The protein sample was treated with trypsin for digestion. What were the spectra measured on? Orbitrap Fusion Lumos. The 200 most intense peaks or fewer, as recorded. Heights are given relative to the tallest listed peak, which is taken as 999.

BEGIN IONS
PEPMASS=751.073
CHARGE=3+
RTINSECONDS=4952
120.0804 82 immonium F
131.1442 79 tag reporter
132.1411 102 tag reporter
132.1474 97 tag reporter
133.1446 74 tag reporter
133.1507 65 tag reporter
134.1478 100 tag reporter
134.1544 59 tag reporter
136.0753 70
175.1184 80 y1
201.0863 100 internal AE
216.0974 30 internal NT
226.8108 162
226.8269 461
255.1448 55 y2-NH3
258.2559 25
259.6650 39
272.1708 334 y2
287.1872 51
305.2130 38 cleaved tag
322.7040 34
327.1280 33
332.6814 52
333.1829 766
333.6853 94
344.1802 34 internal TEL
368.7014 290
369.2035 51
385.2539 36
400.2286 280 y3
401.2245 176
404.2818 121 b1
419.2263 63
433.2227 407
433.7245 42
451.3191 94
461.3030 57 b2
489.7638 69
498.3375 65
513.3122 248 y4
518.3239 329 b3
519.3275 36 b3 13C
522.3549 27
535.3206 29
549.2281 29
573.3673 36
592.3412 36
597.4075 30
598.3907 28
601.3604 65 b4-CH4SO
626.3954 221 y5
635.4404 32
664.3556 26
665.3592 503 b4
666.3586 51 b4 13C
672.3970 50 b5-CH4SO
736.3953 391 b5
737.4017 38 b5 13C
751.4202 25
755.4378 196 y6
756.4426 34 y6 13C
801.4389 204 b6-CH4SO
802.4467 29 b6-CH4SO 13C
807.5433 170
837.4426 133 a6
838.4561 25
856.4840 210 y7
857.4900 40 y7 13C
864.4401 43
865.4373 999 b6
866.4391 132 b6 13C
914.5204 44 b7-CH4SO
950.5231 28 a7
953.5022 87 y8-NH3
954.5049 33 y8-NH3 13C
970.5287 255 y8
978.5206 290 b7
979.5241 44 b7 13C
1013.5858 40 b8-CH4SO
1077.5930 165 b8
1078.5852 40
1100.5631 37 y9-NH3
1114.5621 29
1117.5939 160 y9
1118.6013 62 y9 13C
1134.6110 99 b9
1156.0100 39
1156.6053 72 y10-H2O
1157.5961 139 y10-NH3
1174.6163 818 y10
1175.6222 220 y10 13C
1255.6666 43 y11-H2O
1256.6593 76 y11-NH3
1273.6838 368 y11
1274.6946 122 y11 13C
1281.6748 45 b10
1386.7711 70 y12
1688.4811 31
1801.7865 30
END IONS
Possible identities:
* [TMTpro]-VGGM[Oxidation]AEIVGFNTELLQPR (near certain, 99%)
Intensity explained: 70% | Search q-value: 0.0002